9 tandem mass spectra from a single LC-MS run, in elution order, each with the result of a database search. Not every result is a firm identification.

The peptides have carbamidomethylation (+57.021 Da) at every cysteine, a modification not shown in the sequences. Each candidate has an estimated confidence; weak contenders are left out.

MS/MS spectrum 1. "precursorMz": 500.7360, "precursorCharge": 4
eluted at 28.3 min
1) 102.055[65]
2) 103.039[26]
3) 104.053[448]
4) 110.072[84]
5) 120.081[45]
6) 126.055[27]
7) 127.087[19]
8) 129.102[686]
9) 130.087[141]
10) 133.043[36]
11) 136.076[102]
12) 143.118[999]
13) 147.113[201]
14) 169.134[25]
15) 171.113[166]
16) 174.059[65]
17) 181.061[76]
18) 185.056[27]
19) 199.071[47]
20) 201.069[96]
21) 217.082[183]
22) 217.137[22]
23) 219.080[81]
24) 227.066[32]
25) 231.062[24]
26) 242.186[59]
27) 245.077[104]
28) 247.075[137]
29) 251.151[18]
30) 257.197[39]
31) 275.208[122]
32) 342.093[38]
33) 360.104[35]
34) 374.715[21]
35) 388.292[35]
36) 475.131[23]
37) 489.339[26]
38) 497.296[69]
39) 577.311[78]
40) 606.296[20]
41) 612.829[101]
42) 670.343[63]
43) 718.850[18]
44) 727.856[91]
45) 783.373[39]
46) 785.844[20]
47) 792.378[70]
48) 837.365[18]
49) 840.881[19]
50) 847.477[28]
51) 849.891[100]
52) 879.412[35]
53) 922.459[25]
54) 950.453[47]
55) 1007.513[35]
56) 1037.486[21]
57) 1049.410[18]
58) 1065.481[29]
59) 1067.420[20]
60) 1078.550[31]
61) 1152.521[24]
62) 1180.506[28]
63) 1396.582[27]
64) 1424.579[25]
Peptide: GIMDEDDACGRQYTLKK
How sure: confident, 99%
Interpreted peaks: [(102.06, "immonium E"), (104.05, "immonium M"), (129.10, "y1-H2O"), (130.09, "y1-NH3"), (133.04, "immonium C(cam)"), (136.08, "immonium Y"), (143.12, "a2"), (147.11, "y1"), (171.11, "b2"), (217.08, "int DE-CO"), (219.08, "int MD-CO"), (227.07, "int DE-H2O"), (231.06, "int DD"), (242.19, "int LK"), (245.08, "int DE"), (247.08, "int MD"), (257.20, "y2-H2O"), (275.21, "y2"), (342.09, "int DED-H2O"), (360.10, "int DED"), (388.29, "y3"), (475.13, "int DEDD"), (489.34, "y4"), (497.30, "y8++"), (577.31, "y9++"), (612.83, "y10++"), (670.34, "y11++"), (718.85, "y12-H2O++"), (727.86, "y12++"), (783.37, "y13-H2O++"), (792.38, "y13++"), (840.88, "y14-H2O++"), (849.89, "y14++")]

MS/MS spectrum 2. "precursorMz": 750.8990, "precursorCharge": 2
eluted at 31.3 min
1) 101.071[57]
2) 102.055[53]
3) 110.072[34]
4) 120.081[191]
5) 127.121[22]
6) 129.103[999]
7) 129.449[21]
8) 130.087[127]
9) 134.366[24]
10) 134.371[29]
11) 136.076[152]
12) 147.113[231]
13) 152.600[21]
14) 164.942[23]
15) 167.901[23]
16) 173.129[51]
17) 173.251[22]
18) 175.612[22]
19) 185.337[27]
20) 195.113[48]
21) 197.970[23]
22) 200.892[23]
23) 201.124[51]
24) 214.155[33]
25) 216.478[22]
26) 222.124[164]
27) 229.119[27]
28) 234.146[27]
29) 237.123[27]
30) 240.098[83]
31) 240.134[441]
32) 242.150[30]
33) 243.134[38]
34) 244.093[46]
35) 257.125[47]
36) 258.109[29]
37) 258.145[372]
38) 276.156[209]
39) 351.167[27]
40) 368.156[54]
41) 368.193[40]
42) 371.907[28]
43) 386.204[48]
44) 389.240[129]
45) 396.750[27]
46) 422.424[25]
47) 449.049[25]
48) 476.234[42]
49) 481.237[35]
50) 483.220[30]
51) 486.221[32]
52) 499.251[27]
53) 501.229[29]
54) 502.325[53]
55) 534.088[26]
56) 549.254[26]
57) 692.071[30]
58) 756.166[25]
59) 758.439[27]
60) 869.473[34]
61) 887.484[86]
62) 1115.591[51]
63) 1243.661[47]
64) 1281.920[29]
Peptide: EKQDLEQQLIEK
How sure: confident, 99%
Interpreted peaks: [(101.07, "immonium Q"), (102.06, "a1"), (129.10, "y1-H2O"), (130.09, "y1-NH3"), (147.11, "y1"), (201.12, "int DL-CO"), (214.16, "int QL-CO"), (229.12, "int DL"), (240.10, "int EQ-H2O"), (240.13, "b2-H2O"), (242.15, "int QL"), (243.13, "int LE"), (244.09, "int QD"), (257.13, "int QQ"), (258.11, "int EQ"), (258.15, "b2"), (276.16, "y2"), (368.19, "b3-H2O"), (386.20, "b3"), (389.24, "y3"), (483.22, "b4-H2O"), (486.22, "int QDLE"), (499.25, "int LEQQ"), (501.23, "b4"), (502.33, "y4"), (758.44, "y6"), (869.47, "y7-H2O"), (887.48, "y7"), (1115.59, "y9"), (1243.66, "y10")]

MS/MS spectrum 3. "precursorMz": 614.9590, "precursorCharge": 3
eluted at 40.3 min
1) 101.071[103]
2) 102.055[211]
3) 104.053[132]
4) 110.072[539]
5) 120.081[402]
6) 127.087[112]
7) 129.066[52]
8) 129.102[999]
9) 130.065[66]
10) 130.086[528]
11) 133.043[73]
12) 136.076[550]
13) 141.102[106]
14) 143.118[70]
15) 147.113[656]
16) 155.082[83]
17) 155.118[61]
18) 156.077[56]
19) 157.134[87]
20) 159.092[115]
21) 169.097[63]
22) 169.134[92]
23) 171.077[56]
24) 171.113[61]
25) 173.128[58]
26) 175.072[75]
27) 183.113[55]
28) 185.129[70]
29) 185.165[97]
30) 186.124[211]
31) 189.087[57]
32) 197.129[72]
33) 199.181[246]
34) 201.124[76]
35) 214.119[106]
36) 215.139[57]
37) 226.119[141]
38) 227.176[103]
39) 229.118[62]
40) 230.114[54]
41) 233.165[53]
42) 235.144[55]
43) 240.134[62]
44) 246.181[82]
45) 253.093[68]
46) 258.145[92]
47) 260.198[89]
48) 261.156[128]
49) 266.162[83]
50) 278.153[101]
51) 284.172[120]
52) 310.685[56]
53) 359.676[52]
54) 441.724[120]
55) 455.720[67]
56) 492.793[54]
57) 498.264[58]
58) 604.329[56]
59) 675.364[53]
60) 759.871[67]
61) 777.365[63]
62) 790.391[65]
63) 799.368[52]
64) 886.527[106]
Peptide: KNRGFCFLEYEDHK
How sure: possible, 60%
Interpreted peaks: [(102.06, "immonium E"), (110.07, "immonium H"), (120.08, "immonium F"), (129.10, "y1-H2O"), (130.09, "y1-NH3"), (133.04, "immonium C(cam)"), (136.08, "immonium Y"), (147.11, "y1"), (226.12, "b2-NH3"), (266.16, "y2-H2O"), (284.17, "y2"), (455.72, "b7++")]

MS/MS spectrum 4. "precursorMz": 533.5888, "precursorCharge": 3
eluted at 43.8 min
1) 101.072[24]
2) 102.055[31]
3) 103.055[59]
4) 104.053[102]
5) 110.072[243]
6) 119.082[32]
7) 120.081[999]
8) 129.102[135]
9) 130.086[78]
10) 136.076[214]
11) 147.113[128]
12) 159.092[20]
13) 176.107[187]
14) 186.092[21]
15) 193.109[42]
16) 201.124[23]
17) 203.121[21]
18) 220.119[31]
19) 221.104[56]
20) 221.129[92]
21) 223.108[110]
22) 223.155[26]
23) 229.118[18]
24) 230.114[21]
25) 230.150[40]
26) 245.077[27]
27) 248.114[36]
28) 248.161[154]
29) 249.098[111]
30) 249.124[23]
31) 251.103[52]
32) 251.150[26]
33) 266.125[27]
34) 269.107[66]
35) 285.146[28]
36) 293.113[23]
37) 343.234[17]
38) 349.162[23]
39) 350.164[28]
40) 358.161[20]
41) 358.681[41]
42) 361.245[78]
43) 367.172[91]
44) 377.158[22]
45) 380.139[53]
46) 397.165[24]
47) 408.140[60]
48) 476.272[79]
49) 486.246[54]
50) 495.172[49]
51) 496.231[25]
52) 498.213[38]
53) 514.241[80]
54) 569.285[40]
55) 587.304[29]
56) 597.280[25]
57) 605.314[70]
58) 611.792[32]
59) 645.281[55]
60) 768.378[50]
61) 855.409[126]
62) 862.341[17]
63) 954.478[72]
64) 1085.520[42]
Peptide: FTQHMVSYEDLTK
How sure: confident, 99%
Interpreted peaks: [(101.07, "immonium Q"), (102.06, "immonium E"), (104.05, "immonium M"), (110.07, "immonium H"), (120.08, "immonium F"), (129.10, "y1-H2O"), (130.09, "y1-NH3"), (136.08, "immonium Y"), (147.11, "y1"), (201.12, "int DL-CO"), (221.13, "a2"), (223.11, "int SY-CO"), (229.12, "int DL"), (230.11, "int TQ"), (230.15, "y2-H2O"), (245.08, "int ED"), (248.16, "y2"), (249.12, "b2"), (251.10, "int SY"), (266.13, "int QH"), (269.11, "int HM"), (293.11, "int YE"), (343.23, "y3-H2O"), (349.16, "int TQH-H2O"), (358.16, "int EDL"), (361.25, "y3"), (367.17, "int TQH"), (397.17, "int QHM"), (408.14, "int YED"), (476.27, "y4"), (486.25, "a4"), (495.17, "int SYED"), (496.23, "b4-H2O"), (498.21, "int TQHM"), (514.24, "b4"), (587.30, "y5-H2O"), (605.31, "y5"), (611.79, "y10++"), (645.28, "b5"), (768.38, "y6"), (855.41, "y7"), (954.48, "y8"), (1085.52, "y9")]

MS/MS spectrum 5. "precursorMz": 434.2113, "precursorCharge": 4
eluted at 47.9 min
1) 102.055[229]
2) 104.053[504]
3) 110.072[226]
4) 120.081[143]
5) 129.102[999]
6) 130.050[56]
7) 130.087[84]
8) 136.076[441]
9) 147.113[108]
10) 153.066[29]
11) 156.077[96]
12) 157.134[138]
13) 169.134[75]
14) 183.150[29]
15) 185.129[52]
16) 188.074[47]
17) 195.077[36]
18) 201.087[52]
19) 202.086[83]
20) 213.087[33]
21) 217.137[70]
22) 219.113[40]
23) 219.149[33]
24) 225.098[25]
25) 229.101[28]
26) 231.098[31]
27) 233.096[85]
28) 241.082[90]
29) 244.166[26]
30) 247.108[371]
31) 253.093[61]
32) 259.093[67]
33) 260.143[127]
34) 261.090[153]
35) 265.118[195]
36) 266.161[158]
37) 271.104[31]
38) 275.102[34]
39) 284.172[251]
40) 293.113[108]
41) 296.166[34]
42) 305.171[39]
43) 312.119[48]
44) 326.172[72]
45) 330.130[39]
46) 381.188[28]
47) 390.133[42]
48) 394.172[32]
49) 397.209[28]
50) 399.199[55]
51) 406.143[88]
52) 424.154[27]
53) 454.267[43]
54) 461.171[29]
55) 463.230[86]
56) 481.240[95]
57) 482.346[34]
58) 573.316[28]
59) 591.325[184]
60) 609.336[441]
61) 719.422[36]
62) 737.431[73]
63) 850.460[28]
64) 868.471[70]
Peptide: EYMEEAIMKPLDHK
How sure: confident, 99%
Interpreted peaks: [(102.06, "a1"), (104.05, "immonium M"), (110.07, "immonium H"), (129.10, "y1-H2O"), (130.09, "y1-NH3"), (136.08, "immonium Y"), (147.11, "y1"), (157.13, "int AI-CO"), (185.13, "int AI"), (201.09, "int EA"), (225.10, "int DH-CO"), (231.10, "int EE-CO"), (233.10, "int ME-CO"), (241.08, "int EE-H2O"), (253.09, "int DH"), (259.09, "int EE"), (260.14, "int MK"), (261.09, "int ME"), (265.12, "a2"), (266.16, "y2-H2O"), (275.10, "b2-H2O"), (284.17, "y2"), (293.11, "b2"), (296.17, "y5-H2O++"), (305.17, "y5++"), (312.12, "int EEA-H2O"), (326.17, "int PLD"), (330.13, "int EEA"), (381.19, "y3-H2O"), (390.13, "int MEE"), (399.20, "y3"), (406.14, "b3-H2O"), (424.15, "b3"), (454.27, "int KPLD"), (461.17, "int MEEA"), (463.23, "int PLDH"), (481.24, "y12+++"), (591.33, "y10++"), (609.34, "y5"), (719.42, "y6-H2O"), (737.43, "y6"), (850.46, "y7-H2O"), (868.47, "y7")]

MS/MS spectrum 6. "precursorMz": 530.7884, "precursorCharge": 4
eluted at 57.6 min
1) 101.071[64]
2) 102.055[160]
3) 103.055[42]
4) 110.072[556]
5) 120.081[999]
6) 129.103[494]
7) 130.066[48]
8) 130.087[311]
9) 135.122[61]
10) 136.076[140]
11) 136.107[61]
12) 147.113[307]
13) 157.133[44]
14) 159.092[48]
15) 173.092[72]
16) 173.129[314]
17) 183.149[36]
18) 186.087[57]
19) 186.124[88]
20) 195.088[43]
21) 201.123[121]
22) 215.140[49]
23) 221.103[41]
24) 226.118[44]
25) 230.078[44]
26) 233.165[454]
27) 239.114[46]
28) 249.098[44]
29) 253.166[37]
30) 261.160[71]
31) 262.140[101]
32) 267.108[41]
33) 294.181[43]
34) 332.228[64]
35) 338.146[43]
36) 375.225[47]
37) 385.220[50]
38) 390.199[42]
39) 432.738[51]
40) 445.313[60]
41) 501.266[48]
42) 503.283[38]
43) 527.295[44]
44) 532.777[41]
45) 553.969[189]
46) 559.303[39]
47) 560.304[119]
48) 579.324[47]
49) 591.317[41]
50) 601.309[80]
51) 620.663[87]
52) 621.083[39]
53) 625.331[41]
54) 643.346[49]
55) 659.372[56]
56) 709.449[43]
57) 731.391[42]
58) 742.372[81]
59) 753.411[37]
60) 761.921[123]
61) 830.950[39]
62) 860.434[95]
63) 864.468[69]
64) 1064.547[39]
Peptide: FIAEHGASRLLEHVGQLDK
How sure: confident, 99%
Interpreted peaks: [(101.07, "immonium Q"), (102.06, "immonium E"), (110.07, "immonium H"), (120.08, "immonium F"), (129.10, "y1-H2O"), (130.09, "y1-NH3"), (147.11, "y1"), (186.09, "int GQ"), (195.09, "int HG"), (233.17, "a2"), (239.11, "int EH-CO"), (249.10, "int EH-H2O"), (261.16, "b2"), (262.14, "y2"), (267.11, "int EH"), (338.15, "int AEH"), (375.23, "y3"), (503.28, "y4"), (553.97, "y15+++"), (560.30, "y5"), (620.66, "y17+++"), (659.37, "y6"), (731.39, "b13++"), (753.41, "y14-NH3++"), (761.92, "y14++")]

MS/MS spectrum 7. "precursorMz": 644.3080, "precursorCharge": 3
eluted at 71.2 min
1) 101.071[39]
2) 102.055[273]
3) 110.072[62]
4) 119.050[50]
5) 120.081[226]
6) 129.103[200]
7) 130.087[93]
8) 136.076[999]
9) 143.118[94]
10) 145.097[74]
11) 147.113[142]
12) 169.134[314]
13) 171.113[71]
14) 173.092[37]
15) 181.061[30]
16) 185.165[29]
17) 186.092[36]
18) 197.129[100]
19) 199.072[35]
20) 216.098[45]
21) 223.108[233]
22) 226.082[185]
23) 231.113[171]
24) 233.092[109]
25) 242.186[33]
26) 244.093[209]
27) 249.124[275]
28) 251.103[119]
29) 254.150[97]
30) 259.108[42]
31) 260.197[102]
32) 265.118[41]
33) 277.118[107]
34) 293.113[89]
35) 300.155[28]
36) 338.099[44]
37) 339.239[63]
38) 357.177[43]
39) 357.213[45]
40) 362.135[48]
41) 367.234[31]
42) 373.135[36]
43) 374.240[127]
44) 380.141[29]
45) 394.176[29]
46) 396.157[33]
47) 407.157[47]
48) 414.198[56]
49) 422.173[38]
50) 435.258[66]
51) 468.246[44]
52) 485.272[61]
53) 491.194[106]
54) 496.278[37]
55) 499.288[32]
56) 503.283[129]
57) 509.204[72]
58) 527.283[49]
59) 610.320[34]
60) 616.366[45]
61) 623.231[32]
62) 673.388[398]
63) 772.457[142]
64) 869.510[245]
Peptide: EFYSYENEPVGIENLK
How sure: confident, 99%
Interpreted peaks: [(102.06, "a1"), (120.08, "immonium F"), (129.10, "y1-H2O"), (130.09, "y1-NH3"), (136.08, "immonium Y"), (143.12, "int GI-CO"), (147.11, "y1"), (169.13, "int PV-CO"), (171.11, "int GI"), (197.13, "int PV"), (216.10, "int EN-CO"), (223.11, "int YS-CO"), (226.08, "int EN-H2O"), (233.09, "int YS-H2O"), (242.19, "y2-H2O"), (244.09, "int EN"), (249.12, "a2"), (251.10, "int YS"), (254.15, "int PVG"), (259.11, "b2-H2O"), (260.20, "y2"), (265.12, "int YE-CO"), (277.12, "b2"), (293.11, "int YE"), (300.16, "int GIE"), (357.18, "int IEN"), (357.21, "y3-NH3"), (367.23, "int PVGI"), (373.14, "int ENE"), (374.24, "y3"), (407.16, "int YEN"), (414.20, "int GIEN"), (422.17, "b3-H2O"), (435.26, "y8++"), (485.27, "y4-H2O"), (496.28, "int PVGIE"), (503.28, "y4"), (509.20, "b4-H2O"), (610.32, "int PVGIEN"), (616.37, "y5"), (673.39, "y6"), (772.46, "y7"), (869.51, "y8")]

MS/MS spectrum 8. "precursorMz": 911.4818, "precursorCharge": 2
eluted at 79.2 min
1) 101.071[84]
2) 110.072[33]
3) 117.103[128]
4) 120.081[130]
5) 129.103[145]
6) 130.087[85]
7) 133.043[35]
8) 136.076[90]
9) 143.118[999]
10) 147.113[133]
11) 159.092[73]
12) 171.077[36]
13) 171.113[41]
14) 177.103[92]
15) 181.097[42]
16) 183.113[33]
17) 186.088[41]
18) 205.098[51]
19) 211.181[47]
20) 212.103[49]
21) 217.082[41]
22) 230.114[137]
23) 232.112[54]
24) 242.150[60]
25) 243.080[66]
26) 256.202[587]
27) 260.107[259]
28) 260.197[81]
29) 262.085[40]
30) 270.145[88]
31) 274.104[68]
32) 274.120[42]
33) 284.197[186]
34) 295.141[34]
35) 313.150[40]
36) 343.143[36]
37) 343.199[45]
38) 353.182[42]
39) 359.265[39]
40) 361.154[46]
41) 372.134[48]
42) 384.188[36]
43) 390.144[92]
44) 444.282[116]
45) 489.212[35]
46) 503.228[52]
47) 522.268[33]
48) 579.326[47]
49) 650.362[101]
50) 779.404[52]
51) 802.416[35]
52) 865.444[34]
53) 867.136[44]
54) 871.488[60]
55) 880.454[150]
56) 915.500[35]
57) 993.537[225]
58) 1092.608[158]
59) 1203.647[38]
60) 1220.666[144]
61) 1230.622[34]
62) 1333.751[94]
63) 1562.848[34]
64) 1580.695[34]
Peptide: VCTQLQVLTEAFREK
How sure: confident, 99%
Interpreted peaks: [(101.07, "immonium Q"), (120.08, "immonium F"), (129.10, "y1-H2O"), (130.09, "y1-NH3"), (133.04, "immonium C(cam)"), (147.11, "y1"), (232.11, "a2"), (260.11, "b2"), (343.14, "b3-H2O"), (343.20, "int TQL"), (361.15, "b3"), (372.13, "int CTQ-H2O"), (390.14, "int CTQ"), (489.21, "b4"), (503.23, "int CTQL"), (579.33, "y4"), (650.36, "y5"), (779.40, "y6"), (880.45, "y7"), (993.54, "y8"), (1092.61, "y9"), (1203.65, "y10-NH3"), (1220.67, "y10"), (1333.75, "y11"), (1562.85, "y13")]

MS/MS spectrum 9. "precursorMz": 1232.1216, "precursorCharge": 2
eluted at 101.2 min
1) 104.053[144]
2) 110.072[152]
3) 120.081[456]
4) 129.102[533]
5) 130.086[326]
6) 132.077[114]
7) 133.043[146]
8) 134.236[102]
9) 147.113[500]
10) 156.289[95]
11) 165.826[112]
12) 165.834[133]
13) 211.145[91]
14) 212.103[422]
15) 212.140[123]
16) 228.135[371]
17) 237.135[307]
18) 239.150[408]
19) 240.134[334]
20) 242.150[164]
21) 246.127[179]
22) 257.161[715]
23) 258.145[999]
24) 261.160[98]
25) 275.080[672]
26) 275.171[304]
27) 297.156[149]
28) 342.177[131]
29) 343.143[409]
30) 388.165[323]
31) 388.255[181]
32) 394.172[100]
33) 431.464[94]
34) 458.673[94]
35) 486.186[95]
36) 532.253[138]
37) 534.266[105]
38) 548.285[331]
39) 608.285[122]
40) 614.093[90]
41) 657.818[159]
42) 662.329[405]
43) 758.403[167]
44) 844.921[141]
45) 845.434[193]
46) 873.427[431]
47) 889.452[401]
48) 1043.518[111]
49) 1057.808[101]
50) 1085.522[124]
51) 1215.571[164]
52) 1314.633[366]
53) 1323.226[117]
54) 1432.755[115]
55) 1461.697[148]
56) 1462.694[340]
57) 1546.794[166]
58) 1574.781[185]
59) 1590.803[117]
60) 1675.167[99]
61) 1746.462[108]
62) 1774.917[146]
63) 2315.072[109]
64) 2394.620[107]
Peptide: DYPRPIMPNMVFIGGINCLQK
How sure: confident, 99%
Interpreted peaks: [(104.05, "immonium M"), (120.08, "immonium F"), (129.10, "y1-H2O"), (130.09, "y1-NH3"), (133.04, "immonium C(cam)"), (147.11, "y1"), (211.15, "int PI"), (212.10, "int PN"), (228.14, "int IN"), (242.15, "int LQ"), (257.16, "y2-H2O"), (258.15, "y2-NH3"), (261.16, "int FI"), (275.08, "int NC"), (275.17, "y2"), (342.18, "int GGIN"), (343.14, "int MPN"), (388.17, "int INC"), (388.26, "y3"), (532.25, "b4"), (548.29, "y4"), (608.29, "b10++"), (657.82, "b11++"), (662.33, "y5"), (844.92, "b15++"), (845.43, "a7"), (873.43, "b7"), (889.45, "y8"), (1215.57, "b10"), (1314.63, "b11"), (1461.70, "b12"), (1546.79, "a13"), (1574.78, "b13"), (1590.80, "y14")]

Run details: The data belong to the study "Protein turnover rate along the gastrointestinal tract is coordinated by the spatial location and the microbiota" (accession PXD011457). The sample under study is from Mus musculus. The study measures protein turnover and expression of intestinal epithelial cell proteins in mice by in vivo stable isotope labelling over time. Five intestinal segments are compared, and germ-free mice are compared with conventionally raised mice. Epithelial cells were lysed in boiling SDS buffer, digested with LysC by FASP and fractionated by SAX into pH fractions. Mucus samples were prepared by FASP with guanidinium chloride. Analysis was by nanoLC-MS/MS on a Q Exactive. Recorded for this sample: fraction: SAX fraction pH 3. Fragmentation type: HCD.